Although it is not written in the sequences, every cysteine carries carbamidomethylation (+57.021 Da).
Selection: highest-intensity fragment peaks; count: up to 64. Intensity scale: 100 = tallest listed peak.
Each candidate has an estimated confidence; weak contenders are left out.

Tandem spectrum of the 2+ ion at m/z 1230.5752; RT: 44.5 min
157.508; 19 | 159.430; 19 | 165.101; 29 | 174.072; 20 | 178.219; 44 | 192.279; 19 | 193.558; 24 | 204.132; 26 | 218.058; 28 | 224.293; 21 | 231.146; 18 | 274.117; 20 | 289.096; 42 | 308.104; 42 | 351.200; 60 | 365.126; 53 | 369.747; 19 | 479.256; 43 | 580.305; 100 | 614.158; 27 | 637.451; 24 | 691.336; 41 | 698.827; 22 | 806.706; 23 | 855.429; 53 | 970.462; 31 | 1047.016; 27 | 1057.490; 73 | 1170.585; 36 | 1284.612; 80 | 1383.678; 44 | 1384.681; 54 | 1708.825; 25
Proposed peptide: FCGAEGLENVVNLSDFQTGAFGK - very strong
Mods: only the fixed ones; Molecular formula: C108H162N28O36S; Error: -2.8 ppm; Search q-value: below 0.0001; Organism: Flavobacterium johnsoniae; Observed mass: 2459.136 Da; Order taken from the database: F1-C2, A4-V10, F16-Q17, G19-A20, G22-K23
Peak annotations: y2 = 204.13; CG internal = 218.06; CGA internal = 289.10; b2 = 308.10; y3 = 351.20; b3 = 365.13; y5 = 479.26; y6 = 580.31; y7-NH3 = 691.34; y8 = 855.43; y9 = 970.46; y10 = 1057.49; y11 = 1170.59; y12 = 1284.61; y13 = 1383.68; y13 iso1 = 1384.68; y16-NH3 = 1708.83

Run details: Material from Flavobacterium johnsoniae UW101 was analysed. Sample details: strain: UW101; material: soluble fraction; extract: SDS-PAGE gel bands, trypsin digest. Protein digestion was performed with trypsin. Spectra from Orbitrap Fusion Lumos.